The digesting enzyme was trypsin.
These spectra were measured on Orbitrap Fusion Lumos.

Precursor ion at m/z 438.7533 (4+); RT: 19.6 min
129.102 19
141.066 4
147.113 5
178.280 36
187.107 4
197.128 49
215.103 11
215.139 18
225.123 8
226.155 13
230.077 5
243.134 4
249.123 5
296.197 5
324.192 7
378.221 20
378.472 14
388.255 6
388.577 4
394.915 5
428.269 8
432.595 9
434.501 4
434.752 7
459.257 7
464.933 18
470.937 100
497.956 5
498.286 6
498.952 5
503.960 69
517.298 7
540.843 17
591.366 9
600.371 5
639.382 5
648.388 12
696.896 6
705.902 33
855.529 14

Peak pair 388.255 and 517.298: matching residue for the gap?
The gap comes to 129.043. The residue that fits is glutamate (E), residue mass 129.043.

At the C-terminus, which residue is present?
Lysine, K.

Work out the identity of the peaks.
ion	m/z
y1 +K	147.113
y4 +GIA	388.255
y5 +E	517.298
y8 +PLK	855.529
y8 2+	428.269
y10 2+ +PK	540.843
y11 2+ +T	591.366
y12 2+ +N	648.388
y12 3+	432.595
y13 2+ +D	705.902
y13 3+	470.937
y14 3+ +V	503.960
y14 4+	378.221
b2 +EL	243.134
y1-H2O	129.102
y12-H2O 2+	639.382
y13-H2O 2+	696.896
b2-H2O	225.123
b3-H2O	324.192
a2	215.139
p-NH3 4+	434.501
internal-VD-CO	187.107
internal-VD	215.103
internal-PK	226.155
internal-DN	230.077
y14 4+ M+1	378.472
p-NH3 4+ M+1	434.752

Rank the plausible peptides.
ELVDNTPKPLKEGIAK
P(correct): 99%